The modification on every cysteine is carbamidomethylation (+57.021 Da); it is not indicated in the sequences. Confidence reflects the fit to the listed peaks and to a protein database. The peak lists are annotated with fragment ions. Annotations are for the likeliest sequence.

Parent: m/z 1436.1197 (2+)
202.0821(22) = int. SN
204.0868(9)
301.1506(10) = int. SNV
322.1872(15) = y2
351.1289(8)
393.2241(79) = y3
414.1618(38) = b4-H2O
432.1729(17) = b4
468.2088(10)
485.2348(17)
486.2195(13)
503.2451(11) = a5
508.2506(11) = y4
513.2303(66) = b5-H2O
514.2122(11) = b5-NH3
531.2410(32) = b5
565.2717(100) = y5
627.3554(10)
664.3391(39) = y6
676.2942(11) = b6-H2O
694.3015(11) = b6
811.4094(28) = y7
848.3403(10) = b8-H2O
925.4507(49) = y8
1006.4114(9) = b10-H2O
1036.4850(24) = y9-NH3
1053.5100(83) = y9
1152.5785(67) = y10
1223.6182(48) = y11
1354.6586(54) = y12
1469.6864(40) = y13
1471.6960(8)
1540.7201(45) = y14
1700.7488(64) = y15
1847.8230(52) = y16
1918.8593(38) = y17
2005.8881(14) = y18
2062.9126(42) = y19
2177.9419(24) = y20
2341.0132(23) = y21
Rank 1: ETSNVYDGSAFCADMAVQNFVGDAFR
Probability correct: 99%
Formula: C123H179N33O43S2 | Matched intensity: 94% | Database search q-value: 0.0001 | Source protein: Urocanate hydratase (UROC1, A0A671W113) | Observed mass: 2870.225 Da | Order not fixed by the main ion series: E1-N4, F25-R26

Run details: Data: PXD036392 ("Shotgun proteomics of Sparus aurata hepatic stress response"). Species: Sparus aurata. The sample: material: liver; trial: net handling; time: 45 days. Digestion enzyme: trypsin. Acquired on Q Exactive.